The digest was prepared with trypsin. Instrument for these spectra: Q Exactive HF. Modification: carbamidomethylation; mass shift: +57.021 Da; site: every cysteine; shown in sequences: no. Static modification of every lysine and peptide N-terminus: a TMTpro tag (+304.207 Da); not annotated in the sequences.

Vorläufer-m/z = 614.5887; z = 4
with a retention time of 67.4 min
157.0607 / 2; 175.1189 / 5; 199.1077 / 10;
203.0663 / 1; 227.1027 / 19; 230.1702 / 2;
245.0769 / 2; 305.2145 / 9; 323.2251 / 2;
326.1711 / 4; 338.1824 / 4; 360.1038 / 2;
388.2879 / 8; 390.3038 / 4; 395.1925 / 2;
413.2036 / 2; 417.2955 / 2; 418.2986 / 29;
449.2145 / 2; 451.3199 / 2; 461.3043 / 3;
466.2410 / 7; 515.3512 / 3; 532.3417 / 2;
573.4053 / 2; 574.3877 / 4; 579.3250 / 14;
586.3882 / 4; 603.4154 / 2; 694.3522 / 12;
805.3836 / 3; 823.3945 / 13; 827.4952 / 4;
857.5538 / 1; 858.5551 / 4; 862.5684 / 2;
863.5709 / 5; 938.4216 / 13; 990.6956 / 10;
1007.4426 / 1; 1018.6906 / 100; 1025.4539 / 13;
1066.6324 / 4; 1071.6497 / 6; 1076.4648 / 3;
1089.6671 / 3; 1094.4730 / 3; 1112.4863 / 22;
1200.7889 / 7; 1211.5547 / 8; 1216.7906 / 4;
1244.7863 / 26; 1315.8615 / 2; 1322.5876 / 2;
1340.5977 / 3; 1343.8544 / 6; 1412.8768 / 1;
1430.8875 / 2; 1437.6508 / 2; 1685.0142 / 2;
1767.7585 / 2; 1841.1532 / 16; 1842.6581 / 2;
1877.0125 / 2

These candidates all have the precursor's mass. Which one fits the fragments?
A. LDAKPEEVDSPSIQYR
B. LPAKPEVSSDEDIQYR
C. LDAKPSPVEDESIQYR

LPAKPEVSSDEDIQYR, labeled B.

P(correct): 0.99
Ion assignments:
mz,ion
175.1189,y1+
338.1824,y2+
466.2410,y3+
579.3250,y4+
694.3522,y5+
823.3945,y6+
938.4216,y7+
1025.4539,y8+
1112.4863,y9+
1211.5547,y10+
1340.5977,y11+
1437.6508,y12+
418.2986,b1+
515.3512,b2+
586.3882,b3+
1018.6906,b4+
1244.7863,b6+
1343.8544,b7+
1430.8875,b8+
1877.0125,b12+
449.2145,y3-NH3+
805.3836,y6-H2O+
1007.4426,y8-H2O+
1094.4730,y9-H2O+
1322.5876,y11-H2O+
1412.8768,b8-H2O+
390.3038,a1+
990.6956,a4+
1216.7906,a6+
1315.8615,a7+
199.1077,internal PE-CO
203.0663,internal SD
227.1027,internal PE
245.0769,internal DE
326.1711,internal PEV
360.1038,internal DED
413.2036,internal PEVS
827.4952,internal PAKPE
305.2145,whole tag